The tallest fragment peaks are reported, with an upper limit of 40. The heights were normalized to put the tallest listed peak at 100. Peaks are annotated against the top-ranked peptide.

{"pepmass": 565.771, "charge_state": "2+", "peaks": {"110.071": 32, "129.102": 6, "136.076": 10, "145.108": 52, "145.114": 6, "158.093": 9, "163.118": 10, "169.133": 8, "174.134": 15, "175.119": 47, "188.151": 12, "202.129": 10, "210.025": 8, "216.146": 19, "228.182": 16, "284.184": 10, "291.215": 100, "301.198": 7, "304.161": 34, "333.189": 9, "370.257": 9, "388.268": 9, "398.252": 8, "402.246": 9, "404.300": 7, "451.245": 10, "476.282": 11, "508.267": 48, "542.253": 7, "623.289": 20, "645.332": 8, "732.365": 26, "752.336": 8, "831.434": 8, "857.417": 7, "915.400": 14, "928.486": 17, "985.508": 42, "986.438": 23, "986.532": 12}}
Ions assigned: y1 +K(itraq4) 291.215; y2 +C(cam) 451.245; y3 +G 508.267; y5 +ED 752.336; y6 +Y 915.400; b1 +(itraq4)-A 216.146; a1 188.151; Imm-Y 136.076; tag ion 145.108
Proposed sequence: (itraq4)-AYEDGC(cam)K(itraq4) [0.99]
Modifications: an iTRAQ 4-plex tag on the N-terminus, carbamidomethylation on C6 and an iTRAQ 4-plex tag on K7
Calculated monoisotopic mass: 1129.5317 Da
Share of listed intensity explained: 38%
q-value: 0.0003
Taxon: Mus musculus

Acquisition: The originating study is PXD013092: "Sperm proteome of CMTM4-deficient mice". Species: Mus musculus. Sample details: material: sperm; itraq mix: Cmtm4 knockout and wild type. The proteins underwent trypsin digestion. The instrument used was Q Exactive.